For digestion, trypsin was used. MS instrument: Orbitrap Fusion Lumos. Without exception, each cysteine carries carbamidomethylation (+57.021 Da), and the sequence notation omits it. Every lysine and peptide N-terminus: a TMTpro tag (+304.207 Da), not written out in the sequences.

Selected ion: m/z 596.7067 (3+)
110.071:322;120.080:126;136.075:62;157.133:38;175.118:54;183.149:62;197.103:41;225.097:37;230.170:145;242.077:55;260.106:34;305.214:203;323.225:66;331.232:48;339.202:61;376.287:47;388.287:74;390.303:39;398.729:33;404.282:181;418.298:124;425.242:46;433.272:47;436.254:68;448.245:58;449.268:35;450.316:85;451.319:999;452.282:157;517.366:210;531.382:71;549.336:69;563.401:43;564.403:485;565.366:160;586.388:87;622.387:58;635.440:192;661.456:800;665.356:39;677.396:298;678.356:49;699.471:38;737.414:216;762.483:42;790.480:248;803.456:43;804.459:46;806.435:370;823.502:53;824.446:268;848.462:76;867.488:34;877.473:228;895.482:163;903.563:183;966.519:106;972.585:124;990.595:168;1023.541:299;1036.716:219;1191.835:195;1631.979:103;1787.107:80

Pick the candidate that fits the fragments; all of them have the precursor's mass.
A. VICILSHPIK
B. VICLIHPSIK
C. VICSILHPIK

Answer: A (VICILSHPIK).

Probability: 99%
Peaks accounted for:
y1: 451.32
y3: 661.46
y2: 564.40
Imm-H: 110.07
b3: 677.40
b4: 790.48
b2: 517.37
cleaved tag: 305.21
b5: 903.56
b1: 404.28
b6: 990.60
b6-H2O: 972.59
y3²⁺: 331.23
a1: 376.29
a4: 762.48
int(SH-CO): 197.10
int(SH): 225.10
Probable co-eluting peptide: FLGDSAAGMAIK/3 at m/z 597.01, with b2 565.37, b3 622.39, y3 635.44, b4 737.41, y5 823.50, b5 824.45, b6 895.48, b7 966.52, b8 1023.54